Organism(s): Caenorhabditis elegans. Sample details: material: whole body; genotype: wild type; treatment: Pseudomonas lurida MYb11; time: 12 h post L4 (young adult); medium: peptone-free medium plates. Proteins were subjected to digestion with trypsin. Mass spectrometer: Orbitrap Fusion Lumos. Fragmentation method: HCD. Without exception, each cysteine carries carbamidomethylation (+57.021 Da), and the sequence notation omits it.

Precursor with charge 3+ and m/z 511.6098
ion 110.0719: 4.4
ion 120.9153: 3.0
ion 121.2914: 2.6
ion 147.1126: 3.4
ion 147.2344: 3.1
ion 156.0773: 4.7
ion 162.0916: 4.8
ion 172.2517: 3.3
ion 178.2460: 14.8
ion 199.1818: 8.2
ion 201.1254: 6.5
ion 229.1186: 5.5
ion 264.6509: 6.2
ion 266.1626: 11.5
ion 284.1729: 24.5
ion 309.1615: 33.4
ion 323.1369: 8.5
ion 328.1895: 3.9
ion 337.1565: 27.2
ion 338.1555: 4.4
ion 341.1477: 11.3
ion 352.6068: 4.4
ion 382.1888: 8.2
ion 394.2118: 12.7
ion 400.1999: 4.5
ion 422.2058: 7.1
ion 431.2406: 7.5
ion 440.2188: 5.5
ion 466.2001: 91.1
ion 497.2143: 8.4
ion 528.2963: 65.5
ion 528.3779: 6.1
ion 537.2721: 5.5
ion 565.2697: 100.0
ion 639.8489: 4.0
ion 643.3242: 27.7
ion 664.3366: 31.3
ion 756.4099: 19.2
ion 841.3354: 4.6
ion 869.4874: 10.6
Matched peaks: 110.0719 is Imm-H, 147.1126 is y1, 201.1254 is int. EV-CO, 229.1186 is int. EV, 264.6509 is y4(2+), 266.1626 is y2-H2O, 284.1729 is y2, 309.1615 is a2, 328.1895 is int. EVV, 337.1565 is b2, 382.1888 is int. PFH, 431.2406 is y3, 466.2001 is b3, 497.2143 is int. DPFH, 528.2963 is y4, 537.2721 is a4, 565.2697 is b4, 643.3242 is y5, 664.3366 is b5, 756.4099 is y6, 869.4874 is y7
Assignment: (+26.02)-FYEVVLIDPFHK 90%
Modified residues: an acetaldehyde adduct on the N-terminus
Bond coverage: 10 of 11
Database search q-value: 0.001
Precursor neutral mass: 1531.808 Da
Order not shown by the fragments: F1-Y2